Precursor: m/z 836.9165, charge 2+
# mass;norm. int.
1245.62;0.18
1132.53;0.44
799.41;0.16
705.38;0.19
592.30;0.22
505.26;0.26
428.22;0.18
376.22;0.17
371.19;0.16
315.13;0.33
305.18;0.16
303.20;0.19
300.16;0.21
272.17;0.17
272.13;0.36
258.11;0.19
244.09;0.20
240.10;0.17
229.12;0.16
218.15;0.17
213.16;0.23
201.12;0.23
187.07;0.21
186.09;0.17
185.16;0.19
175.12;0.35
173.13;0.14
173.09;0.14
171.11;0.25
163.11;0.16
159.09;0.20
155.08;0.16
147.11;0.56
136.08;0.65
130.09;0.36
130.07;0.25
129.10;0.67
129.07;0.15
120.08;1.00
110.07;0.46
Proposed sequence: LGEQLGFEFFEASAK (prob. 99%)
Modifications: none
Precursor error: +2.4 ppm
Intensity explained: 56%
Bonds covered: 10 of 14
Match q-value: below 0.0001
Protein match: Ras-related protein Rab-3 (RAB3C, A0A5F9CES1)
Location: 205-219
Protein's organism: Oryctolagus cuniculus
Neutral mass: 1671.818 Da
Residues whose order the peaks leave open: L1-G2, G6-E8
Annotation:
  147.11 y1
  218.15 y2
  305.18 y3
  376.22 y4
  505.26 y5
  799.41 y7
  1132.53 y10
  1245.62 y11
  171.11 b2
  300.16 b3
  428.22 b4
  129.10 y1-H2O
  130.09 y1-NH3
  201.12 y2-NH3
  187.07 int GE
  240.10 int EQ-H2O
  258.11 int EQ
  315.13 int GEQ
  371.19 int EQL
  120.08 immonium F

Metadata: The sample is from Oryctolagus cuniculus. Brain tissue EVs isolated by differential centrifugation and size exclusion chromatography; SDS solubilization, trypsin/LysC digestion, C18 desalting; nanoLC-MS/MS on Orbitrap Exploris 240, 110 min gradient, label-free. The proteins underwent trypsin digestion. For these measurements the instrument was Orbitrap Exploris 240.